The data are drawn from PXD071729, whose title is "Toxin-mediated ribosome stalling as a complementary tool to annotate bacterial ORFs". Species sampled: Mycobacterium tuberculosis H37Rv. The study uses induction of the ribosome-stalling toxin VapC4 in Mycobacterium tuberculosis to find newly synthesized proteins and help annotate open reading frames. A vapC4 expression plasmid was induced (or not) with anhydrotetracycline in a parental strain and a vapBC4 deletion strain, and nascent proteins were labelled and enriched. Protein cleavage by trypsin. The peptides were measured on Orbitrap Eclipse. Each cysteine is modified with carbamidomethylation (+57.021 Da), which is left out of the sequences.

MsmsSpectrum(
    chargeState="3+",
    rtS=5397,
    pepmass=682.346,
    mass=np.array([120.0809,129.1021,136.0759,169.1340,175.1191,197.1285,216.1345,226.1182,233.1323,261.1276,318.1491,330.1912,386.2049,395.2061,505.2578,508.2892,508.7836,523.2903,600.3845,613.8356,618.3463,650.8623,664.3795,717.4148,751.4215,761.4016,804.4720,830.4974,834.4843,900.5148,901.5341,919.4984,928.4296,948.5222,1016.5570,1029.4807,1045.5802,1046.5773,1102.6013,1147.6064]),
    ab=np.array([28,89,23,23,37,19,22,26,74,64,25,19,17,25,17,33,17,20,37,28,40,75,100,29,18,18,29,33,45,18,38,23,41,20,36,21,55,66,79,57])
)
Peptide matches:
- ASMQRPAADTPDGFGVAVVR	strong
Mods: none | Elemental formula: C87H141N27O28S | Calculated monoisotopic mass: 2044.0160 Da | Matched intensity: 18% | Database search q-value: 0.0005 | From protein: Protein Rv3753c (Rv3753c, O69720) | Location: 6-25 | Protein's organism: Mycobacterium tuberculosis | Observed mass: 2044.016 Da
Identified fragments: F immonium 120.0809, y_1 175.1191, y_10 2+ 508.7836, y_6 600.3845, y_8 804.4720, y_9 919.4984, b_9 928.4296, y_10 1016.5570, b_10 1029.4807